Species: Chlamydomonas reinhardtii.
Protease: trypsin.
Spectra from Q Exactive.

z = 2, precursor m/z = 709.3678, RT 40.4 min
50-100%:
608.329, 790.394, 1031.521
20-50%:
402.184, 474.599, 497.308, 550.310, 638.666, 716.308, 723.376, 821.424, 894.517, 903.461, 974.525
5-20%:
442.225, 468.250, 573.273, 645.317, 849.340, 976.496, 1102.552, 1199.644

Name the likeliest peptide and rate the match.
MALAGALEQMQVR
Estimated confidence: 99%
Other candidates: -

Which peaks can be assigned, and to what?
mz,ion
442.225,int(ALEQ)
608.329,y11++
790.394,y6
903.461,y7
974.525,y8
1031.521,y9
1102.552,y10

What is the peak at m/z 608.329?
The ion at m/z 608.329 is y11++, corresponding to the last 11 residues (LAGALEQMQVR), charge 2+.

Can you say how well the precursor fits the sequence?
Theory gives m/z 709.3681; the error is then -0.5 ppm.

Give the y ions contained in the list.
y6, y7, y8, y9, y10 and y11.